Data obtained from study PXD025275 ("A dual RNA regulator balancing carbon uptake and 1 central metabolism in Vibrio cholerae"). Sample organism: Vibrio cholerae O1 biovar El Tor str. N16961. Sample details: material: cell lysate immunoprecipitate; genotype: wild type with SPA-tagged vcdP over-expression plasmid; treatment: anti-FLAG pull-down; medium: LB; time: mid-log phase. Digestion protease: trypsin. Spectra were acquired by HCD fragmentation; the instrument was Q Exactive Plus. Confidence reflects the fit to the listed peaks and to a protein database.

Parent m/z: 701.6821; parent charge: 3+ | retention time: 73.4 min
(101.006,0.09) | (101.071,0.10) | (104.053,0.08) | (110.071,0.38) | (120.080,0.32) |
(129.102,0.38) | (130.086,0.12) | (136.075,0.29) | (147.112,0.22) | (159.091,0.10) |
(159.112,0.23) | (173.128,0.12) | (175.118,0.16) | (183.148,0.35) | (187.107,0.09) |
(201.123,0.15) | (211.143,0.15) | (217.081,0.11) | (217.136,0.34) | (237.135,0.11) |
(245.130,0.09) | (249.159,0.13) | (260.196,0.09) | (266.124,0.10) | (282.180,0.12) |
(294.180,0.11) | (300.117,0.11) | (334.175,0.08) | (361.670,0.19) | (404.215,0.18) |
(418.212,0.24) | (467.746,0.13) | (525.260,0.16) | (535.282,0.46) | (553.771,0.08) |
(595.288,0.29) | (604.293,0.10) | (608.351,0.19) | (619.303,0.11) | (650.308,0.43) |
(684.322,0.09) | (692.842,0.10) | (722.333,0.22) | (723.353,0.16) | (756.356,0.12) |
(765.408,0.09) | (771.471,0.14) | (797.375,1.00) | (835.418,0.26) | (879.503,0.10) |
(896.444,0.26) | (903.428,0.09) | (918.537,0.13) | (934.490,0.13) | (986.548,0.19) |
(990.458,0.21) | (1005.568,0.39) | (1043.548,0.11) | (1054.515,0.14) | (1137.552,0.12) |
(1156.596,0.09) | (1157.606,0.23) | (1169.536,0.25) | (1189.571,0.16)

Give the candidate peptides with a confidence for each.
VHYHGQLVDGTVFDSSVSR
Chance of being right: 0.99
Other contenders: none

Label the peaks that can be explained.
immonium Q 101.071
immonium H 110.071
immonium F 120.080
immonium Y 136.075
internal-SV-CO 159.112
internal-TV-CO 173.128
y1 175.118
internal-SV 187.107
internal-TV 201.123
b2 237.135
b6^2 361.670
b7^2 418.212
b8^2 467.746
b9^2 525.260
y5 535.282
b10^2 553.771
b11-H2O^2 595.288
b11^2 604.293
y6 650.308
b6 722.333
y7 797.375
b7 835.418
y8 896.444
b8 934.490
y10 1054.515
y11 1169.536
b11-H2O 1189.571